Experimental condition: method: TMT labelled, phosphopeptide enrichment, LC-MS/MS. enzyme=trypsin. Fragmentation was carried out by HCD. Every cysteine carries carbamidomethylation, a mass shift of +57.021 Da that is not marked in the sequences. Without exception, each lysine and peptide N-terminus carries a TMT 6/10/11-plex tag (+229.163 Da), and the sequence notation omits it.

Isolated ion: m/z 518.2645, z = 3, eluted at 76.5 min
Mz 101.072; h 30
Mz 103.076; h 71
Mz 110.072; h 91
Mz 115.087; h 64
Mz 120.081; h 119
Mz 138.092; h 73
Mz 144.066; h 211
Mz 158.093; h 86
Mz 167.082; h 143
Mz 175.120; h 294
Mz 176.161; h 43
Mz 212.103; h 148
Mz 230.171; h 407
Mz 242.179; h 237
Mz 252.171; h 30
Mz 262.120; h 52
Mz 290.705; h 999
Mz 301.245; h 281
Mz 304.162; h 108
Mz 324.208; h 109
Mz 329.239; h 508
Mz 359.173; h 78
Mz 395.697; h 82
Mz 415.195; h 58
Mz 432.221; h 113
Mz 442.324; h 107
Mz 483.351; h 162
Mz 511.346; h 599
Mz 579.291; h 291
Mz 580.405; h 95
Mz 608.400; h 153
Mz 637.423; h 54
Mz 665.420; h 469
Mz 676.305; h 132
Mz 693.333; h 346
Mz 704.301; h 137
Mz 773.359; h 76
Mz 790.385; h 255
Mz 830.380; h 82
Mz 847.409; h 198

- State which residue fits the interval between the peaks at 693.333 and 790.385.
  Observed 97.052, residue mass 97.053, matched to proline (P).

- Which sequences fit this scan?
  VIS[+79.9663]PGPNFQER (99%)

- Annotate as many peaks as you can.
  imm Q: 101.072
imm F: 120.081
y1-17: 158.093
y1: 175.120
int. PN: 212.103
whole tag: 230.171
int. NF: 262.120
a1: 301.245
y2: 304.162
b1: 329.239
int. PNF: 359.173
y6^2+: 395.697
y3-17: 415.195
y3: 432.221
b2: 442.324
b3-98: 511.346
y4: 579.291
b4-98: 608.400
b5-98: 665.420
y5-17: 676.305
y5: 693.333
y6-17: 773.359
y6: 790.385
y7-17: 830.380
y7: 847.409

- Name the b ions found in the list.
  b1 and b2.

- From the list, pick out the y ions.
  y1, y2, y3, y4, y5, y6 and y7.

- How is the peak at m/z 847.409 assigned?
  Assignment for m/z 847.409: y7, i.e. the last 7 residues (GPNFQER), charge 1+.